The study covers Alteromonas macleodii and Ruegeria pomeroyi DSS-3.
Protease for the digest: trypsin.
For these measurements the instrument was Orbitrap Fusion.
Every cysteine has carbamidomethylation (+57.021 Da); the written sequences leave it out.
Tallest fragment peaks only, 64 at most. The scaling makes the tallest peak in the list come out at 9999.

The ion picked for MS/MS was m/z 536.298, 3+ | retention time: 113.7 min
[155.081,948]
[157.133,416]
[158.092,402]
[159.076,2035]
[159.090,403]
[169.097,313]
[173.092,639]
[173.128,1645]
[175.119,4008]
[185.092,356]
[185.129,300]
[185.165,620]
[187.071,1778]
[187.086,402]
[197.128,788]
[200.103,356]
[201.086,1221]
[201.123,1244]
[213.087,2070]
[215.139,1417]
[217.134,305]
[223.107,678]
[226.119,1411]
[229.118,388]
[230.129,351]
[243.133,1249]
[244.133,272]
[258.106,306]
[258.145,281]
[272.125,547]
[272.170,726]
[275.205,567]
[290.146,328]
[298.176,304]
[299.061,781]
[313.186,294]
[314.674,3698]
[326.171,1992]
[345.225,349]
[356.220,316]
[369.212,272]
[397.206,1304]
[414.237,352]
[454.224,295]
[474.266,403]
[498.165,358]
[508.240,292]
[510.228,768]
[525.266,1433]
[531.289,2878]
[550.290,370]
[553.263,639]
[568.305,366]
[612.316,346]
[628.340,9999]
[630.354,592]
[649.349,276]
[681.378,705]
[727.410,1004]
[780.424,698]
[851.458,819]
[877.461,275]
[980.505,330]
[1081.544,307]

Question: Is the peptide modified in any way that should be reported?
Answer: None.

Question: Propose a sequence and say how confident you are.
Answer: ELLPDLAQVPGALDR
ID confidence: almost certain

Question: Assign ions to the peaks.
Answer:
- y1, 175.119
- y2, 290.146
- y4, 474.266
- y5, 531.289
- y6, 628.340
- y6++, 314.674
- y7, 727.410
- b2, 243.133
- b3, 356.220
- b6, 681.378
- y1-NH3, 158.092
- b5-H2O, 550.290
- a2, 215.139
- internal PG, 155.081
- internal LA-CO, 157.133
- internal PD-CO, 185.092
- internal LA, 185.129
- internal VP, 197.128
- internal AQ, 200.103
- internal DL-CO, 201.123
- internal PD, 213.087
- internal PGA, 226.119
- internal DL, 229.118
- internal LAQ, 313.186
- internal LPD, 326.171
- internal PDLA, 397.206
- internal PDLAQ, 525.266

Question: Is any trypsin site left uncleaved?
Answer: Count: 0.

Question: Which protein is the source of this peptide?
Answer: Glucose-6-phosphate 1-dehydrogenase (zwf-1, Q5LRS7, Ruegeria pomeroyi), residues 69 to 83.